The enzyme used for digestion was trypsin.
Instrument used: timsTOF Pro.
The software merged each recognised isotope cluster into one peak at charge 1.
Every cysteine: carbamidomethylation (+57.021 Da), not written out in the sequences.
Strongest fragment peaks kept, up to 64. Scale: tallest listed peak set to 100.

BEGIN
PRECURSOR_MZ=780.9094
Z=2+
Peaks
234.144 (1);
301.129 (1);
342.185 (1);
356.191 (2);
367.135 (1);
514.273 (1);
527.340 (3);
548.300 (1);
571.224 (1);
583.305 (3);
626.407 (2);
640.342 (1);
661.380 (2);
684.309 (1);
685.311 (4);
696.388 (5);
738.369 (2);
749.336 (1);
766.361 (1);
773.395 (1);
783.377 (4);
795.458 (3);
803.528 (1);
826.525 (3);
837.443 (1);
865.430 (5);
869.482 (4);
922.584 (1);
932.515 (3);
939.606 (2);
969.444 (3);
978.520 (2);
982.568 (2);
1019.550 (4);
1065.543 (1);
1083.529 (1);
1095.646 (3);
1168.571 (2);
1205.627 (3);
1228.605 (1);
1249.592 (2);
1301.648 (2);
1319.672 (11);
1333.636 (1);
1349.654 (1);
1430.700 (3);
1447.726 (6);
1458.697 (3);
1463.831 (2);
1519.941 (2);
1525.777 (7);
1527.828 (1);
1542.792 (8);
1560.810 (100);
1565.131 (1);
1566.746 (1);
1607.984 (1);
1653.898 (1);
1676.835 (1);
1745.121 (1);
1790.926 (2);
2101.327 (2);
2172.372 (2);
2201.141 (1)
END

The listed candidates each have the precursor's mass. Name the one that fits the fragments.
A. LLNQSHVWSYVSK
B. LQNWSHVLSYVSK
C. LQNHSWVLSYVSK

Select B (LQNWSHVLSYVSK). Matched b and y ion counts: 6 for A, 15 for B and 13 for C.

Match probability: 99%
Marked peaks: 234.144 (y_2); 583.305 (y_5); 696.388 (y_6); 795.458 (y_7); 932.515 (y_8); 1019.550 (y_9); 1205.627 (y_10); 1319.672 (y_11); 1447.726 (y_12); 356.191 (b_3); 766.361 (b_6); 865.430 (b_7); 978.520 (b_8); 1065.543 (b_9); 1228.605 (b_10); 1301.648 (y_11-H2O); 1430.700 (y_12-NH3); 749.336 (b_6-NH3); 738.369 (a_6); 1560.810 (prec)